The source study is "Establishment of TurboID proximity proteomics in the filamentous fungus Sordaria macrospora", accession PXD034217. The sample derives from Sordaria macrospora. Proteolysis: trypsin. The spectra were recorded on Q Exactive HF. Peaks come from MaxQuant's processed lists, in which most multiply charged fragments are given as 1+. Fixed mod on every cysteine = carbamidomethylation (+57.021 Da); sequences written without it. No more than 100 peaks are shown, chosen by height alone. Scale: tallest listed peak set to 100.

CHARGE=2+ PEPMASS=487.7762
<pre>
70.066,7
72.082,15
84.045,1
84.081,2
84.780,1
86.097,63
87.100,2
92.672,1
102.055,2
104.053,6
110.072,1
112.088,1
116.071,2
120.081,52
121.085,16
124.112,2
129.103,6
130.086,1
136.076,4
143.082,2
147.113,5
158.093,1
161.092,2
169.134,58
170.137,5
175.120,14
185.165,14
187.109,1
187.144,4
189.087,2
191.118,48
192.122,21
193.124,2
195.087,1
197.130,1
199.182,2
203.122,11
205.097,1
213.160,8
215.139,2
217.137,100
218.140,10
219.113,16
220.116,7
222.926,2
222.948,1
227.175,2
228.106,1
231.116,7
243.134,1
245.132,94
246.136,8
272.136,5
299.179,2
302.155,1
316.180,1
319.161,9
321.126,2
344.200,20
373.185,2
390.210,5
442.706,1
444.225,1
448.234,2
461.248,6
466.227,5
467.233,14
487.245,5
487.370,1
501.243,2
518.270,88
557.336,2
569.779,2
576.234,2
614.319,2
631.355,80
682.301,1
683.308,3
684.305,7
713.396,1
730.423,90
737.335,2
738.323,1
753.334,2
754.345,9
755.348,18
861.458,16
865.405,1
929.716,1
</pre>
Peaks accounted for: 72.082 imm. V | 86.097 imm. L/I | 87.100 imm. L/I isotope | 104.053 imm. M | 112.088 imm. R-NH3 | 158.093 y1-NH3 | 175.120 y1 | 185.165 internal VL-CO | 203.122 internal MV-CO | 213.160 internal VL | 217.137 a2 | 218.140 a2 isotope | 231.116 internal MV | 245.132 b2 | 246.136 b2 isotope | 272.136 y2-NH3 | 316.180 y6^2+ | 344.200 b3 | 373.185 y3-NH3 | 390.210 y3 | 444.225 y4-NH3 | 461.248 y4 | 501.243 y5-NH3 | 518.270 y5 | 631.355 y6 | 713.396 y7-NH3 | 730.423 y7 | 861.458 y8
Possible identities:
* IMVLGATNR: 0.99
Calculated mass: 973.5379 Da
Precursor error: -0.0 ppm
Intensity explained: 64%
Precursor neutral mass: 973.538 Da